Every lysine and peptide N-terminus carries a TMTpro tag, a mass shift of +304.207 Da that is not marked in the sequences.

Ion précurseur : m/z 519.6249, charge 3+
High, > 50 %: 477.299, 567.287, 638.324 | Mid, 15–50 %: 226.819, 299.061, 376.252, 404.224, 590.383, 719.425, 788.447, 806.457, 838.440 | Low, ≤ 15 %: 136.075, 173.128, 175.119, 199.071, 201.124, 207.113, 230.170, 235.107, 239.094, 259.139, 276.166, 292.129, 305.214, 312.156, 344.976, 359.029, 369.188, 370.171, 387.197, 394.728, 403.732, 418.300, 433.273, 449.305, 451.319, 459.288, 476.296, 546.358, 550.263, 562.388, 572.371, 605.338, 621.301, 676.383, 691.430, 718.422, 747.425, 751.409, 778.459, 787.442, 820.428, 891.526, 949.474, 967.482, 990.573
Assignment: ATLESIAYQTR
Match confidence: 99%
Other candidates: none
Modifications: only the fixed ones
Chemical formula: C62[13C]7H114N16[15N]2O22
Calculated mass: 1555.8531 Da
Mass error: -0.1 ppm
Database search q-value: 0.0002
Identified fragments: y1 (175.119); y2 (276.166); y3 (404.224); y4 (567.287); y5 (638.324); y6 (751.409); y7 (838.440); y8 (967.482); b1 (376.252); b2 (477.299); b3 (590.383); b4 (719.425); b5 (806.457); b7 (990.573); y2-17 (259.139); y3-17 (387.197); y4-17 (550.263); y5-17 (621.301); y7-18 (820.428); y8-18 (949.474); b2-18 (459.288); b3-18 (572.371); b5-18 (788.447); a2 (449.305); a3 (562.388); a4 (691.430); a5 (778.459); int(SI-28) (173.128); int(SI) (201.124); int(AY-28) (207.113); int(AY) (235.107); int(YQ) (292.129); Y immonium (136.075); whole tag (305.214)

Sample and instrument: The protease here was trypsin. Spectra were acquired on Orbitrap Fusion Lumos.